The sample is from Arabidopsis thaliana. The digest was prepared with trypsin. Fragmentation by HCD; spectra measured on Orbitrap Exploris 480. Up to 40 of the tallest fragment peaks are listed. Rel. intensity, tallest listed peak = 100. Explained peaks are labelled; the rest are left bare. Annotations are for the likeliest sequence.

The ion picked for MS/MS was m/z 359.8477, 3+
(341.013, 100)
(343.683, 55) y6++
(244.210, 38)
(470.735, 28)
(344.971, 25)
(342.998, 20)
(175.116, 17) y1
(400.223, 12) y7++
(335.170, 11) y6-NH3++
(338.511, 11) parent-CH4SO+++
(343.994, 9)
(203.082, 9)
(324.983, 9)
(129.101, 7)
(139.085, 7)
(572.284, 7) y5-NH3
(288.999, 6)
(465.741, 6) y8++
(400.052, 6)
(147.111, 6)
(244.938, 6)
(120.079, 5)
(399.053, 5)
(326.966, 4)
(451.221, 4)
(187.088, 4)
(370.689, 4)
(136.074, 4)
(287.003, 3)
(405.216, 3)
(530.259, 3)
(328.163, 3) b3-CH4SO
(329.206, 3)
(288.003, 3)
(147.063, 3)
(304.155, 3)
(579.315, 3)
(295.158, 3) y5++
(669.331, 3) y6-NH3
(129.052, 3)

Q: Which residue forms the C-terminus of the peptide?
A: Residue: arginine (R).

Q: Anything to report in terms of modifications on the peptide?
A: Modified: yes (oxidation on M1).

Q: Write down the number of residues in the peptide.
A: A total of 9 residues.

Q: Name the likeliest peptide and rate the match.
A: M(ox)MLPGSNRR, very likely

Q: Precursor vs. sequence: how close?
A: The calculated m/z equals 359.8479; accordingly, the error equals -0.6 ppm.

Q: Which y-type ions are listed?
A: y1, y5, y6, y7 and y8.

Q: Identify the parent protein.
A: Proteasome subunit alpha type-3 (PAG1, O23715), residues 58 to 66.

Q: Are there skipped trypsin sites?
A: 1 missed: after R8.